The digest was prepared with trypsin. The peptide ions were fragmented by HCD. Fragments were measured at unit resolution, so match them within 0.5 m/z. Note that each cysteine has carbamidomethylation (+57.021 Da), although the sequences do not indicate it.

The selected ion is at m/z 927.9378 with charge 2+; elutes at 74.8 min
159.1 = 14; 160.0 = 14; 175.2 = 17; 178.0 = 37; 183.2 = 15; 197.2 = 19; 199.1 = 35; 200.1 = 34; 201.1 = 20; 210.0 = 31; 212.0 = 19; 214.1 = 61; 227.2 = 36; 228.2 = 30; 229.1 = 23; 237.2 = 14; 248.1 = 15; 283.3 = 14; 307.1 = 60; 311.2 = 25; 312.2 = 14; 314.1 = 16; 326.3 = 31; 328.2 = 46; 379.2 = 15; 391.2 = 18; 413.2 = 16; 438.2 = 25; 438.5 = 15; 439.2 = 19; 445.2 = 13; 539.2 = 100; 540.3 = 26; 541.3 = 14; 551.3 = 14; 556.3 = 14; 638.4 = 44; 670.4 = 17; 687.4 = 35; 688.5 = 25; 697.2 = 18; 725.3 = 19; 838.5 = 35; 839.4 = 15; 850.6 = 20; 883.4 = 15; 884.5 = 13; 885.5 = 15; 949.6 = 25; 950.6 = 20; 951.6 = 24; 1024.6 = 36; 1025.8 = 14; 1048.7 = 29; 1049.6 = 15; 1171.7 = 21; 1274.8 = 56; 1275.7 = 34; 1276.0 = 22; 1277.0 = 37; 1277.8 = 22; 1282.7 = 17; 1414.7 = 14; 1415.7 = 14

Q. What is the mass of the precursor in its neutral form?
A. M = (m/z − 1.00728) × 2 = 1853.861 Da.

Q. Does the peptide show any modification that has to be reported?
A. None to report.

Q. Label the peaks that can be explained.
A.
307.1 y2 +CK
438.2 y3 +M
539.2 y4 +T
638.4 y5 +V
838.5 y7 +SI
1024.6 y9 +GE
1171.7 y10 +F
1414.7 y12 +DQ
214.1 b2 +VN
328.2 b3 +N
556.3 b5 +LD
197.2 b2-NH3
311.2 b3-NH3
413.2 a4
540.3 y4 isotope
839.4 y7 isotope
1415.7 y12 isotope

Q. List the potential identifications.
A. VNNLDQFGESIVTMCK
Match confidence: almost certain

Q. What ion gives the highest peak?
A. It is y4 at m/z 539.2: the last 4 residues (TMCK), charge 1+.